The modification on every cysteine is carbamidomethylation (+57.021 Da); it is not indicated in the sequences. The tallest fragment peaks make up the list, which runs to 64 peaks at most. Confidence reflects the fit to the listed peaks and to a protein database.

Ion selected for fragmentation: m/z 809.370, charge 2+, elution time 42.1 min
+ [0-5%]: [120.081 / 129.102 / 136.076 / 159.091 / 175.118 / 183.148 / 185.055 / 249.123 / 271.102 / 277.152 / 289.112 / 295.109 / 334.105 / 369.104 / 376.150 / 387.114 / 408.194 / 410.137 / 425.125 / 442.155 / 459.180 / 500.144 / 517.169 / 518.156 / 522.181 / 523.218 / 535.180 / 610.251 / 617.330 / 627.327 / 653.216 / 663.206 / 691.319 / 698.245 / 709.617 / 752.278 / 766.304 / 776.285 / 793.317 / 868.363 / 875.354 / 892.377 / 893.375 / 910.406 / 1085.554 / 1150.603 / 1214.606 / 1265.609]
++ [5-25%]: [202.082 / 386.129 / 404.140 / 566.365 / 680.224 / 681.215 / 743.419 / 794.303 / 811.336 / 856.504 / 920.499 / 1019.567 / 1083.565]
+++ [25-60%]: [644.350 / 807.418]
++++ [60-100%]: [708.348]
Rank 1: SNSDMYLVPAAM(+15.99)FR 0.99
Modifications: oxidation on M12
Chemical formula: C70H108N18O22S2
Share of listed intensity explained: 85%
Cleavages seen: 8 of 13
Residues whose order the peaks leave open: S1-N2, P9-F13
Peak annotations: 175.118: y1, 708.348: y6, 807.418: y7, 920.499: y8, 1083.565: y9, 1214.606: y10, 202.082: b2, 289.112: b3, 404.140: b4, 535.180: b5, 698.245: b6, 811.336: b7, 910.406: b8, 644.350: y6-CH4SO, 691.319: y6-NH3, 743.419: y7-CH4SO, 856.504: y8-CH4SO, 1019.567: y9-CH4SO, 1150.603: y10-CH4SO, 185.055: b2-NH3, 271.102: b3-H2O, 386.129: b4-H2O, 387.114: b4-NH3, 517.169: b5-H2O, 518.156: b5-NH3, 681.215: b6-NH3, 793.317: b7-H2O, 794.303: b7-NH3, 892.377: b8-H2O, 893.375: b8-NH3, 277.152: internal YL, 295.109: internal MY, 334.105: internal SDM, 408.194: internal MYL, 410.137: internal DMY, 523.218: internal DMYL, 120.081: F immonium, 136.076: Y immonium

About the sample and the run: Sample organism: Homo sapiens. Fragmentation was done with HCD.